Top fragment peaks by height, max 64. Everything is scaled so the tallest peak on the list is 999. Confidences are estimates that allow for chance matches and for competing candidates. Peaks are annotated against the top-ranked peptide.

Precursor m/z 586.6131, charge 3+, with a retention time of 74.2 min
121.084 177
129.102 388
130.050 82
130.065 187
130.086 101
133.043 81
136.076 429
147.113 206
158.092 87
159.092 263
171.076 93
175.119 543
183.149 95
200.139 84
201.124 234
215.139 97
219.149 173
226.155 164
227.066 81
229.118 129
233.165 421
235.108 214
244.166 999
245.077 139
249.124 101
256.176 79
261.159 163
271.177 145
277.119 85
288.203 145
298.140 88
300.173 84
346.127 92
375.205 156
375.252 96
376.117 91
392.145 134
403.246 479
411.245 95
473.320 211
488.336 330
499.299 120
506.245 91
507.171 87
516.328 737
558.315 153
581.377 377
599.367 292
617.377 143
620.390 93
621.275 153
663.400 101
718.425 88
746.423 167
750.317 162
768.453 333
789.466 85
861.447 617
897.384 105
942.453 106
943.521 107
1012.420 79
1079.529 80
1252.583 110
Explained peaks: y1 (147.113), y2 (244.166), y3 (375.205), y4 (506.245), y5 (621.275), y6 (750.317), y7 (897.384), y8 (1012.420), b2 (256.176), b3 (403.246), b4 (516.328), b5 (617.377), b6 (746.423), b7 (861.447), b10 (1252.583), y1-H2O (129.102), y1-NH3 (130.086), y2-H2O (226.155), b4-NH3 (499.299), b5-H2O (599.367), a3 (375.252), a4 (488.336), a6 (718.425), internal-TED (346.127), internal-EDM (376.117), internal-EDF (392.145), internal-DFED (507.171)
First choice: RVFITEDFEDMMPK (almost certain, 99%)
Chemical formula: C78H120N18O24S2 | Monoisotopic mass: 1756.8164 Da | Mass error: +0.6 ppm | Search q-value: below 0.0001 | From protein: Histidine kinase/HSP90-like ATPase domain-containing protein (DPMN_005153, A0A9D4MS56) | Position in protein: 416-429 | Protein's organism: Dreissena polymorpha | Measured neutral mass: 1756.817 Da

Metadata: The sample was taken from Dreissena polymorpha. Proteins were cut into peptides with trypsin. The spectra were recorded on Q Exactive.